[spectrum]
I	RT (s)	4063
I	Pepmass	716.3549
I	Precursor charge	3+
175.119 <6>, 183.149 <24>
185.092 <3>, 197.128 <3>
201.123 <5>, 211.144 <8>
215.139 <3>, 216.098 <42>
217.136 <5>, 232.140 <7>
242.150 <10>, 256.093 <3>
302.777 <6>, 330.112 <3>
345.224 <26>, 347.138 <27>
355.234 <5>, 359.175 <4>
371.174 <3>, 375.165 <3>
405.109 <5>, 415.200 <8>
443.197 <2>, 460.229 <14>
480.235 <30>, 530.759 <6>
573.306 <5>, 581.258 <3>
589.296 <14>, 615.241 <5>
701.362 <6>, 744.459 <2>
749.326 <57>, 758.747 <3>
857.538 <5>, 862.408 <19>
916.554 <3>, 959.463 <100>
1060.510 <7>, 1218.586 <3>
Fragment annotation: 175.119 -> y1+ +R | 232.140 -> y2+ +G | 345.224 -> y3+ +I | 589.296 -> y5+ +ED | 749.326 -> y6+ +C[Carbamidomethyl] | 375.165 -> y6++ | 862.408 -> y7+ +I | 959.463 -> y8+ +P | 480.235 -> y8++ | 1060.510 -> y9+ +T | 530.759 -> y9++ | 1218.586 -> y11+ +GT | 216.098 -> b2+ +TN | 347.138 -> b3+ +M | 573.306 -> b5+ +LL | 701.362 -> b6+ +Q | 330.112 -> b3-NH3+ | 443.197 -> b4-NH3+ | 183.149 -> PI-CO internal | 211.144 -> PI internal | 242.150 -> LQ internal | 355.234 -> LLQ internal | 359.175 -> NML internal | 371.174 -> PIC[Carbamidomethyl] internal | 405.109 -> C[Carbamidomethyl]ED internal | 615.241 -> PIC[Carbamidomethyl]ED internal
Rank 1: TNMLLQLDGTTPIC[Carbamidomethyl]EDIGR
Conf.: 0.99
Runners-up: none
Theoretical neutral mass: 2146.0398 Da | Error: +1.4 ppm | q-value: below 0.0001 | Protein: Mitochondrial-processing peptidase subunit beta (UQCR-C1, Q9VFF0) | Location: 387-405

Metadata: The sample analysed here came from Drosophila melanogaster. Sample conditions: material: flight muscle. Proteolysis: trypsin. These are HCD spectra acquired on Q Exactive HF.